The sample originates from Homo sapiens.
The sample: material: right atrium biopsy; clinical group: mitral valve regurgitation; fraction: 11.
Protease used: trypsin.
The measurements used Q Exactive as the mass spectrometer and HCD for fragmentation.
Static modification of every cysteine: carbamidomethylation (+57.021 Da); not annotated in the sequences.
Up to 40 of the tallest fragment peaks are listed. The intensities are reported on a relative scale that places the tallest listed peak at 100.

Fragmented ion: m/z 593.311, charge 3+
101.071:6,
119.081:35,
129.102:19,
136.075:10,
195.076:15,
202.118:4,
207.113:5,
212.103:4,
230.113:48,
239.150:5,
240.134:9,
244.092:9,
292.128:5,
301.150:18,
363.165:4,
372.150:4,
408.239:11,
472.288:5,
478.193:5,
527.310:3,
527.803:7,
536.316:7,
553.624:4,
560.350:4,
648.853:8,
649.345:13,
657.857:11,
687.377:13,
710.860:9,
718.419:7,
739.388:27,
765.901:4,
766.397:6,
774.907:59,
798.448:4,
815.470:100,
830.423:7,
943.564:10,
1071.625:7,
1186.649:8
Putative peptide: TQAYQDQKPGTSGLRK
Confidence: confident
Mods: none; Elemental formula: C75H124N24O26; Theoretical neutral mass: 1776.9119 Da; Matched intensity: 82%; Cleavages seen: 9 of 15; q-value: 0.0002; Protein's organism: Homo sapiens; Measured neutral mass: 1776.911 Da
Fragment matches: 560.350 = y5, 718.419 = y7, 815.470 = y8, 408.239 = y8 2+, 943.564 = y9, 472.288 = y9 2+, 1071.625 = y10, 536.316 = y10 2+, 1186.649 = y11, 657.857 = y12 2+, 739.388 = y13 2+, 774.907 = y14 2+, 230.113 = b2, 301.150 = b3, 129.102 = y1-H2O, 798.448 = y8-NH3, 527.310 = y10-H2O 2+, 527.803 = y10-NH3 2+, 648.853 = y12-H2O 2+, 649.345 = y12-NH3 2+, 765.901 = y14-H2O 2+, 766.397 = y14-NH3 2+, 830.423 = y15-NH3 2+, 212.103 = b2-H2O, 202.118 = a2, 244.092 = int. QD, 292.128 = int. YQ, 363.165 = int. QAY, 372.150 = int. QDQ, 478.193 = int. AYQD, 101.071 = imm. Q, 136.075 = imm. Y